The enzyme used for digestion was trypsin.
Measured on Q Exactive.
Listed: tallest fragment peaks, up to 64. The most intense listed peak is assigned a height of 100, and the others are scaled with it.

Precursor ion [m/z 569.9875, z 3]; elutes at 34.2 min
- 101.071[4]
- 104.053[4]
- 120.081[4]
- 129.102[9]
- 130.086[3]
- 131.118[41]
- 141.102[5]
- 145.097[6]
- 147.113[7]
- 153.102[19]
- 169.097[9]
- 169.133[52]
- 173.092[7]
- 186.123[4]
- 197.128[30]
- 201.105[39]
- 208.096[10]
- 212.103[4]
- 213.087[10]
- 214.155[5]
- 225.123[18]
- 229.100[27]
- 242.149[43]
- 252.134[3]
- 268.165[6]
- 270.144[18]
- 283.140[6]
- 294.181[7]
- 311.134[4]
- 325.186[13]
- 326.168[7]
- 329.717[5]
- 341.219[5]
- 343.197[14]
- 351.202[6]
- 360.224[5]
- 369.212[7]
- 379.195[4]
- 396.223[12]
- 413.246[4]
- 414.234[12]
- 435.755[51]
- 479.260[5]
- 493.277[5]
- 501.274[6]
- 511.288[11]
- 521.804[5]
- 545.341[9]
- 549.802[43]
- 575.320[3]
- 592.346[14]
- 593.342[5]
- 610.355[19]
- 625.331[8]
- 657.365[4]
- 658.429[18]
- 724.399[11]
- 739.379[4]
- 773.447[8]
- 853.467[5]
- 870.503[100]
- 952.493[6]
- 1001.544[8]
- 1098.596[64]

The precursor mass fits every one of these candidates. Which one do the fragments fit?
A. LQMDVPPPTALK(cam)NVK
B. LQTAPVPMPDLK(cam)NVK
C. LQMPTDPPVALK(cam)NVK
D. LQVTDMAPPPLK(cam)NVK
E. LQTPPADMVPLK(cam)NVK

Best fit: B

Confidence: probable, 90%
Peak annotations: 870.503 is y7 | 1098.596 is y9 | 169.133 is int(PV-CO) | 435.755 is y7++ | 242.149 is b2 | 549.802 is y9++ | 201.105 is int(PM-CO) | 197.128 is int(PV) | 229.100 is int(PM) | 610.355 is b6 | 658.429 is y5 | 225.123 is b2-NH3 | 270.144 is int(TAP) | 592.346 is b6-H2O | 343.197 is b3 | 325.186 is b3-H2O | 414.234 is b4 | 396.223 is b4-H2O | 724.399 is int(PDLK(cam)NV) | 511.288 is b5 | 213.087 is int(PD) | 169.097 is int(AP) | 129.102 is y1-H2O | 545.341 is y4 | 1001.544 is y8 | 773.447 is y6 | 625.331 is int(PDLK(cam)N) | 147.113 is y1 | 294.181 is int(PVP) | 369.212 is int(TAPV) | 173.092 is int(TA) | 326.168 is b3-NH3 | 501.274 is y8++ | 268.165 is int(APV) | 145.097 is int(TA-CO) | 141.102 is int(AP-CO) | 360.224 is y3 | 493.277 is b5-H2O | 214.155 is a2 | 329.717 is y5++ | 104.053 is Imm-M | 101.071 is Imm-Q | 739.379 is int(PMPDLK(cam)) | 130.086 is y1-NH3 | 252.134 is int(TAP-H2O)